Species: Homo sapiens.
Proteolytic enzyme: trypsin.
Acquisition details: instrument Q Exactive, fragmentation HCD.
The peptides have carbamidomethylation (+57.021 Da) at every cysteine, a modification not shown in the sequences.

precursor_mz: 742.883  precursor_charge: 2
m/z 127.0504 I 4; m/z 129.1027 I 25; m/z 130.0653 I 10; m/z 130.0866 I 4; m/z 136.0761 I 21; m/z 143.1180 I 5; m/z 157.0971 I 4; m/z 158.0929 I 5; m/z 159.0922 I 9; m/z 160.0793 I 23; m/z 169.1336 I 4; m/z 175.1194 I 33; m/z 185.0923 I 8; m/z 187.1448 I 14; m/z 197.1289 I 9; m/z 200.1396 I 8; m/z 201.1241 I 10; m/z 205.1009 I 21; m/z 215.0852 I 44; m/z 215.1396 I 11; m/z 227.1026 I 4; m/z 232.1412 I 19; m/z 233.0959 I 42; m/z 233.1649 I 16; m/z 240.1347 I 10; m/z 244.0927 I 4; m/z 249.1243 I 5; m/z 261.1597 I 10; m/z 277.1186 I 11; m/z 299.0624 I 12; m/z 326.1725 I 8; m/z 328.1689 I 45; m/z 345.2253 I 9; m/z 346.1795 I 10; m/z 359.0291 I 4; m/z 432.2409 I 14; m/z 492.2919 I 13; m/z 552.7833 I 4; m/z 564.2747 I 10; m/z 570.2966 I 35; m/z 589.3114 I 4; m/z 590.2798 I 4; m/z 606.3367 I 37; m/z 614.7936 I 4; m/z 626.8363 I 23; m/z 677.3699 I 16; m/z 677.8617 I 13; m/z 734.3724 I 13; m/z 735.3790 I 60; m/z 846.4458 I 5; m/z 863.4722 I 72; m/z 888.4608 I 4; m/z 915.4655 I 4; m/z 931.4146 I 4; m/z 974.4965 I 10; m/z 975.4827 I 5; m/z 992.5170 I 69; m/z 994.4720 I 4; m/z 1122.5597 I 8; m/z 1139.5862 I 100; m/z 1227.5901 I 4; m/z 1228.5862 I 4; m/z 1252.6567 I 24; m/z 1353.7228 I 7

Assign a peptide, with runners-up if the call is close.
MTIFEKENFIGR, probability 0.99

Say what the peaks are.
- y1-NH3+, 158.09
- y1+, 175.12
- int(TI-CO), 187.14
- int(TI-H2O), 197.13
- a2+, 205.10
- b2-H2O+, 215.09
- int(TI), 215.14
- y2+, 232.14
- b2+, 233.10
- int(IF-CO), 233.16
- int(EN), 244.09
- int(FE-CO), 249.12
- int(IF), 261.16
- int(FE), 277.12
- b3-H2O+, 328.17
- y3+, 345.23
- b3+, 346.18
- y7++, 432.24
- y4+, 492.29
- y9++, 570.30
- y5-NH3+, 589.31
- y5+, 606.34
- y10++, 626.84
- precursor-NH3++, 734.37
- y6+, 735.38
- y7-NH3+, 846.45
- y7+, 863.47
- y8-NH3+, 975.48
- y8+, 992.52
- y9-NH3+, 1122.56
- y9+, 1139.59
- y11+, 1353.72

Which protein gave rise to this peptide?
Beta-crystallin A3 (CRYBA1, P05813), residues 126 to 137.

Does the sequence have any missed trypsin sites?
1 in total, after K6.

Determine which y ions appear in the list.
y1, y2, y3, y4, y5, y6, y7, y8, y9, y10 and y11.

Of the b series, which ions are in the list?
b2 and b3.